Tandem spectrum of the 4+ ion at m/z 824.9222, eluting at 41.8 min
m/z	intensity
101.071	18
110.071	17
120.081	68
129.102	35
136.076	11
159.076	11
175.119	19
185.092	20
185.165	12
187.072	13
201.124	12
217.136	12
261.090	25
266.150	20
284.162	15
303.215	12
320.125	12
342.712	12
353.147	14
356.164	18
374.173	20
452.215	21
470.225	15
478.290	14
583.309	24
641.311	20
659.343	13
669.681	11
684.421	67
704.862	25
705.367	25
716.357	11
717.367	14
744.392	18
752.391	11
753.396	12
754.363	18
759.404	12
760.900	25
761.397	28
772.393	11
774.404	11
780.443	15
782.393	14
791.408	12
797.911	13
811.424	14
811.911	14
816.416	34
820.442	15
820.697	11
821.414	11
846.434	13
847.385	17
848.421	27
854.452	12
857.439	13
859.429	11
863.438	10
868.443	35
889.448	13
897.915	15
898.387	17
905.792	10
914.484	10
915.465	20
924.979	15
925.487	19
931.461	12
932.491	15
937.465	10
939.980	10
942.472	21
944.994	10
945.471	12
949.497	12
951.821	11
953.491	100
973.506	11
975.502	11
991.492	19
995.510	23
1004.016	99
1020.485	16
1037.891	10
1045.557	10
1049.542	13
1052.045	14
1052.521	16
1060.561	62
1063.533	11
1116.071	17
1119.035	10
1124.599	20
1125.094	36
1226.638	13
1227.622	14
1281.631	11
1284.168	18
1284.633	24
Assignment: ADPSVLFDGFQLTGLNNVSYREVEQVDRK (prob. 99%)
Mods: none; Explained intensity: 45%; Backbone bonds with an ion: 14 of 28; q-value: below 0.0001; Residues the ladder does not order: A1-D2, P3-V5, F7-D8, G9-F10, N17-V18, S19-V23, E24-D27, R28-K29
Assigned peaks: 101.071 immonium Q | 120.081 immonium F | 129.102 y1-H2O | 136.076 immonium Y | 159.076 a2 | 187.072 b2 | 266.150 int PSV-H2O | 284.162 int PSV | 303.215 y2 | 320.125 int FDG | 353.147 b4-H2O | 452.215 b5-H2O | 470.225 b5 | 583.309 b6 | 659.343 int PSVLFD | 669.681 y17^3 | 704.862 y11^2 | 705.367 y11^2+i | 774.404 y6 | 811.424 y13^2 | 859.429 y14-H2O^2 | 868.443 y14^2 | 924.979 y15^2 | 925.487 y15^2+i | 944.994 y16-NH3^2 | 953.491 y16^2 | 995.510 y17-NH3^2 | 1004.016 y17^2 | 1052.045 y18-NH3^2 | 1060.561 y18^2 | 1116.071 y19-NH3^2 | 1124.599 y19^2 | 1125.094 y19^2+i | 1226.638 y21^2

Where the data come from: organism=Akkermansia muciniphila ATCC BAA-835. Recorded for this sample: strain: MucT (ATCC BAA-835); material: cells; medium: basal medium; treatment: vehicle control; time: 12 h. Digestion protease: trypsin. Precursors were fragmented using HCD; instrument: Orbitrap Exploris 480.